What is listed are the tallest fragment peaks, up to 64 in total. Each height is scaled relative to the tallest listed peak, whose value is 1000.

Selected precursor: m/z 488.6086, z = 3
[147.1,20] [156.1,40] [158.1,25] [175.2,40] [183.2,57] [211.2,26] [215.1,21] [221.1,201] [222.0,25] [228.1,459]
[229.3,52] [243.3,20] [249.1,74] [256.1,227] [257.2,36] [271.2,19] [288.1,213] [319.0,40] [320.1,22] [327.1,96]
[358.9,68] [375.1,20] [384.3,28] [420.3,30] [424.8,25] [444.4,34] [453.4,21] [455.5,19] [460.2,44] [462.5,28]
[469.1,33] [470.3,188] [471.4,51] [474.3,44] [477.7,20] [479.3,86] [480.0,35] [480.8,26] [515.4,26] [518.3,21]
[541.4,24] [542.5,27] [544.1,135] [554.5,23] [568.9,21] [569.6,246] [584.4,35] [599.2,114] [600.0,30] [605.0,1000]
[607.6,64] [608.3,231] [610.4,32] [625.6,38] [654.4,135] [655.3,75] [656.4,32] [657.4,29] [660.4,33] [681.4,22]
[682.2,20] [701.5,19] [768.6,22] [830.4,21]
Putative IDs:
1. [+57.0215]-VVAGVAAALAHKYH	moderate
Interpreted peaks: 156.1 = y1, 228.1 = a2, 256.1 = b2, 319.0 = y2, 327.1 = b3, 420.3 = y7^2+, 569.6 = y11^2+, 605.0 = y12^2+, 654.4 = y13^2+

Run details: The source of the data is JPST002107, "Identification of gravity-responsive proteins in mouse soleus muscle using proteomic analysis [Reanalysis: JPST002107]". Material from Mus musculus was analysed. Sample conditions: strain: C57BL/6J; material: soleus muscle; treatment: spaceflight. Cleaved with trypsin. Source instrument: LTQ Orbitrap Elite. Low-resolution MS/MS; allow 0.5 m/z on fragment masses.